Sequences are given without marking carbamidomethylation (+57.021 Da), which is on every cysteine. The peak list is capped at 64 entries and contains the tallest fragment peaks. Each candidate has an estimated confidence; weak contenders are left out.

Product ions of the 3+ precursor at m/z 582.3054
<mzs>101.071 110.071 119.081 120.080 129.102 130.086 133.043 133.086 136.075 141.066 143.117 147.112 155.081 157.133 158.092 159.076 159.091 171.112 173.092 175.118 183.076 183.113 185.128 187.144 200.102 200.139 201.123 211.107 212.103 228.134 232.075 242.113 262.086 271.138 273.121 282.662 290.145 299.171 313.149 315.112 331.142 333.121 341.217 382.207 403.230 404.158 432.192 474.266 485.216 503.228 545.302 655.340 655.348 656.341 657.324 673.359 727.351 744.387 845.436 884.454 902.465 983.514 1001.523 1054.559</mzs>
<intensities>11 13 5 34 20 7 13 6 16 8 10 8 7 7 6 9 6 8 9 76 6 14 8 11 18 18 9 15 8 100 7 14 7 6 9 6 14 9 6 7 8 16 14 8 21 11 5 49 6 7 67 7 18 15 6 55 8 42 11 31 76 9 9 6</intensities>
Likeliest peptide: INIATCAVGTAQAALDR
Est. probability: 0.99
Runners-up: none found
Modified residues: only the fixed ones
Chemical formula: C72H125N23O25S
Explained intensity: 71%
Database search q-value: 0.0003
Order not shown by the fragments: I1-N2, A4-V8, G9-A11
Peaks accounted for: imm. Q 101.07, imm. C(cam) 133.04, internal GT-H2O 141.07, internal AV-CO 143.12, internal AT-H2O 155.08, internal IA-CO 157.13, y1-NH3 158.09, internal GT 159.08, internal AV 171.11, internal AT 173.09, y1 175.12, internal IA 185.13, internal AQ 200.10, a2 200.14, b2-NH3 211.11, b2 228.13, internal CA 232.08, internal TC 262.09, internal AQA 271.14, y2-NH3 273.12, y2 290.15, internal NIA 299.17, internal ATC-H2O 315.11, internal CAV 331.14, internal ATC 333.12, b3 341.22, y3 403.23, internal ATCA 404.16, internal TCAV 432.19, y4 474.27, y5 545.30, y6-H2O 655.35, y6 673.36, y9-H2O 884.45, y9 902.47, y11-H2O 1054.56

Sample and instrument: The proteins underwent trypsin digestion. These spectra were measured on Q Exactive. Note that fragments of known charge are reported as if singly charged.